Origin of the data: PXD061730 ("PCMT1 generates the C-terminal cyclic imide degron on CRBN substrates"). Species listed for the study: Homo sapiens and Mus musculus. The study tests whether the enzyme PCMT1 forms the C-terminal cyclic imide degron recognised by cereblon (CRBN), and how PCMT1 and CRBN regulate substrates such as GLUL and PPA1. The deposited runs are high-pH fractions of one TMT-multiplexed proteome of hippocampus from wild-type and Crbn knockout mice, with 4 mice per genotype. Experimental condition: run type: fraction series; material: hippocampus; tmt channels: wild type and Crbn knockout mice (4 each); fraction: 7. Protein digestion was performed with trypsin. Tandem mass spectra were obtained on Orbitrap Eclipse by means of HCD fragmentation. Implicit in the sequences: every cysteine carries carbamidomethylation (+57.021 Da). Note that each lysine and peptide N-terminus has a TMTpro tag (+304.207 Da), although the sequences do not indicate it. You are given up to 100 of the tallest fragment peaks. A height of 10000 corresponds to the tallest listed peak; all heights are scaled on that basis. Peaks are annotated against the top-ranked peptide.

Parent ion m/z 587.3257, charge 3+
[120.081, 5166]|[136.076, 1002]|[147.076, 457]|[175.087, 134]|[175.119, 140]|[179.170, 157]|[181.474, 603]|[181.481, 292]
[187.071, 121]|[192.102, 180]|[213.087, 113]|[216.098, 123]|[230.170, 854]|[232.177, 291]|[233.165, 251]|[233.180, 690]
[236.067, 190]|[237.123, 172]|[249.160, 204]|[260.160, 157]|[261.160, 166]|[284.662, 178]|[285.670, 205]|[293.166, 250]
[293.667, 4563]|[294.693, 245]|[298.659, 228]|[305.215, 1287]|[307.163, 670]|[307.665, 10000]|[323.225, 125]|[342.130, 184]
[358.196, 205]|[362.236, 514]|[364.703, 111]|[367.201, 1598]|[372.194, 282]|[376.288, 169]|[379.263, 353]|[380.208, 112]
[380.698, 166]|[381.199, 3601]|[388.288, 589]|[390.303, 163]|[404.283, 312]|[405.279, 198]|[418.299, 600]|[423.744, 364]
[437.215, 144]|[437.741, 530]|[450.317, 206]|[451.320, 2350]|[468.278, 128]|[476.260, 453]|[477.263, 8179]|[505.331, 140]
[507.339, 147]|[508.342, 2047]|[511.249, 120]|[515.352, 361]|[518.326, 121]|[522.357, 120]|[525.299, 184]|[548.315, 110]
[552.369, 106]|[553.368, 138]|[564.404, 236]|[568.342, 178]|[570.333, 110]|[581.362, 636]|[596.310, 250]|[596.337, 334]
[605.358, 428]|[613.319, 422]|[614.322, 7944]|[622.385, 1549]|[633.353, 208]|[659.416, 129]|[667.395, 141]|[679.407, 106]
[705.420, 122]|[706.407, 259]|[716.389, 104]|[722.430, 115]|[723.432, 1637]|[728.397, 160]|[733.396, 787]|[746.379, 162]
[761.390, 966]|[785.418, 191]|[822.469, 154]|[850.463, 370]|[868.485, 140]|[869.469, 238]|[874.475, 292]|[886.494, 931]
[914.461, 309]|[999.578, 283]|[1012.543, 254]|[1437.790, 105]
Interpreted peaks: {"immonium F": 120.081, "immonium Y": 136.076, "internal TN": 216.098, "internal FL-CO": 233.165, "internal FL": 261.160, "b3-H2O++": 298.659, "tag ion": 305.215, "b3++": 307.665, "b1": 362.236, "b4-H2O++": 372.194, "b4++": 381.199, "b5++": 437.741, "y1": 451.320, "b2": 477.263, "y2": 508.342, "b3-H2O": 596.310, "y3-NH3": 605.358, "b3": 614.322, "y3": 622.385, "y8-H2O++": 633.353, "y4-H2O": 705.420, "y4-NH3": 706.407, "y4": 723.432, "a4": 733.396, "b4": 761.390, "y5-H2O": 868.485, "y5-NH3": 869.469, "b5": 874.475, "y5": 886.494, "y6": 999.578}
Best hit: GDHFLYTNGK (confident)
Elemental formula: C68[13C]14H124N16[15N]4O22
Intensity explained: 69%
Bonds covered: 9 of 9
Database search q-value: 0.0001
Species: Mus musculus
Residues whose order the peaks leave open: none